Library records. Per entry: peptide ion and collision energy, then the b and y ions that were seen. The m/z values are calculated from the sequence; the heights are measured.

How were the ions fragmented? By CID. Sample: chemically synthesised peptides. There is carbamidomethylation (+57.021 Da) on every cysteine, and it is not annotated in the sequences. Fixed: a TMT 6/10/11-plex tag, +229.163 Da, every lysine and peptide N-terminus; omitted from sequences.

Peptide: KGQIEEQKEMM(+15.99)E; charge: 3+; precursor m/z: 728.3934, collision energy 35
294.22 : 0.029 b1++
295.10 : 0.086 y2
322.73 : 0.057 b2++
386.76 : 0.514 b3++
426.14 : 0.029 y3
443.30 : 0.343 b4++
507.82 : 0.628 b5++
572.34 : 0.628 b6++
636.37 : 0.343 b7++
644.45 : 0.057 b2
649.79 : 0.086 y8++
706.34 : 0.057 y9++
772.51 : 0.114 b3
815.00 : 0.343 b8++
879.52 : 0.600 b9++
885.59 : 0.086 b4
912.44 : 0.143 y5
945.04 : 0.600 b10++
1014.63 : 1.000 b5
1018.56 : 0.029 b11++
1040.50 : 0.114 y6
1143.68 : 0.086 b6
1169.54 : 0.114 y7
1271.74 : 0.029 b7
1298.58 : 0.086 y8

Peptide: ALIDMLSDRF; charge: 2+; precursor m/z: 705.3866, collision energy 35
301.21 : 0.110 b1
322.19 : 0.220 y2
414.29 : 0.140 b2
437.21 : 0.010 y3
524.25 : 0.030 y4
527.38 : 0.110 b3
622.85 : 0.310 b9++
637.33 : 0.040 y5
642.40 : 1.000 b4
768.37 : 0.840 y6
773.44 : 0.150 b5
883.40 : 0.120 y7
886.53 : 0.150 b6
973.56 : 0.040 b7
996.48 : 0.090 y8
1088.59 : 0.290 b8
1109.57 : 0.090 y9

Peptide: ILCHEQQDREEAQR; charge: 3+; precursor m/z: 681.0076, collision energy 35
303.18 : 0.037 y2
343.25 : 0.148 b1
374.21 : 0.296 y3
377.22 : 0.148 b4++
394.70 : 0.852 y6++
441.74 : 0.148 b5++
452.22 : 0.037 y7++
456.34 : 0.111 b2
503.26 : 0.185 y4
505.77 : 0.148 b6++
516.25 : 0.852 y8++
569.80 : 0.111 b7++
580.28 : 0.926 y9++
616.37 : 0.407 b3
627.31 : 0.148 b8++
632.30 : 0.407 y5
644.80 : 0.370 y10++
705.36 : 0.074 b9++
713.33 : 0.111 y11++
753.43 : 0.185 b4
769.88 : 0.222 b10++
788.40 : 0.111 y6
793.34 : 0.111 y12++
834.40 : 0.481 b11++
849.88 : 0.296 y13++
869.92 : 0.370 b12++
882.47 : 0.370 b5
903.43 : 0.037 y7
933.95 : 0.556 b13++
1031.49 : 1.000 y8
1253.61 : 0.296 b8

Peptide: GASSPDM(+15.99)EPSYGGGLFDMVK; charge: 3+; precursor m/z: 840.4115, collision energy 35
358.23 : 0.080 b2
376.28 : 1.000 y1
434.74 : 0.011 y5++
445.26 : 0.080 b3
475.34 : 0.540 y2
491.29 : 0.057 y6++
519.80 : 0.034 y7++
532.29 : 0.207 b4
548.31 : 0.046 y8++
576.82 : 0.057 y9++
606.38 : 0.575 y3
629.35 : 0.046 b5
658.35 : 0.092 y10++
701.87 : 0.046 y11++
721.41 : 0.552 y4
744.37 : 0.103 b6
750.39 : 0.437 y12++
814.91 : 0.149 y13++
868.48 : 0.563 y5
888.43 : 0.080 y14++
891.41 : 0.195 b7
945.94 : 0.115 y15++
981.56 : 0.080 y6
994.47 : 0.115 y16++
1020.45 : 0.632 b8
1037.99 : 0.023 y17++
1038.59 : 0.080 y7
1081.50 : 0.057 y18++
1095.61 : 0.103 y8
1117.50 : 0.023 b9
1152.63 : 0.172 y9
1204.54 : 0.149 b10
1315.69 : 0.011 y10
1367.60 : 0.149 b11
1424.62 : 0.023 b12
1481.64 : 0.046 b13
1499.78 : 0.023 y12
1538.66 : 0.023 b14
1651.75 : 0.023 b15

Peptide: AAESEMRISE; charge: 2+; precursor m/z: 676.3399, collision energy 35
235.09 : 0.040 y2
301.21 : 0.110 b1
372.24 : 0.100 b2
501.29 : 0.320 b3
502.76 : 0.660 b7++
504.28 : 0.090 y4
526.24 : 0.020 y9++
559.30 : 0.130 b8++
588.32 : 0.260 b4
602.81 : 0.310 b9++
635.32 : 1.000 y5
717.36 : 0.890 b5
764.36 : 0.030 y6
848.40 : 0.130 b6
851.39 : 0.310 y7
980.44 : 0.080 y8
1004.50 : 0.010 b7
1051.47 : 0.220 y9

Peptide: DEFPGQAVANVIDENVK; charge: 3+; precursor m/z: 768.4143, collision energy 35
345.20 : 0.067 b1
359.72 : 0.033 y4++
376.28 : 1.000 y1
473.77 : 0.100 y6++
474.24 : 0.100 b2
475.34 : 0.333 y2
523.31 : 0.033 y7++
580.33 : 0.033 y8++
589.39 : 0.300 y3
615.85 : 0.067 y9++
621.31 : 0.333 b3
665.38 : 0.100 y10++
700.90 : 0.133 y11++
718.36 : 0.633 b4
775.38 : 0.033 b5
793.44 : 0.067 y13++
833.46 : 0.533 y5
841.97 : 0.067 y14++
903.44 : 0.100 b6
915.50 : 0.100 y15++
946.54 : 0.700 y6
974.48 : 0.133 b7
980.02 : 0.033 y16++
1073.55 : 0.333 b8
1144.58 : 0.100 b9
1159.65 : 0.067 y8
1230.69 : 0.033 y9
1357.69 : 0.067 b11

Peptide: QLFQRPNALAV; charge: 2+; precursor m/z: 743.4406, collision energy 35
358.23 : 0.220 b1
451.77 : 0.070 b5++
471.31 : 0.180 b2
500.30 : 0.020 b6++
557.32 : 0.130 b7++
584.34 : 0.400 y6
592.84 : 0.360 b8++
618.38 : 0.180 b3
649.38 : 0.990 b9++
684.90 : 1.000 b10++
746.44 : 0.060 b4
868.50 : 0.110 y8
902.54 : 0.160 b5
1015.57 : 0.320 y9
1113.64 : 0.010 b7
1128.65 : 0.400 y10
1184.67 : 0.030 b8
1297.76 : 0.030 b9

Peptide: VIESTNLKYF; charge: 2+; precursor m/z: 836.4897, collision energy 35
329.24 : 0.300 b1
442.32 : 0.200 b2
571.37 : 0.300 b3
615.83 : 0.040 y8++
658.40 : 0.250 b4
672.42 : 0.820 b8++
686.41 : 0.210 y3
753.95 : 1.000 b9++
759.45 : 0.080 b5
799.49 : 0.090 y4
873.49 : 0.130 b6
913.53 : 0.100 y5
986.57 : 0.150 b7
1014.58 : 0.110 y6
1101.61 : 0.350 y7
1230.66 : 0.280 y8
1343.74 : 0.410 y9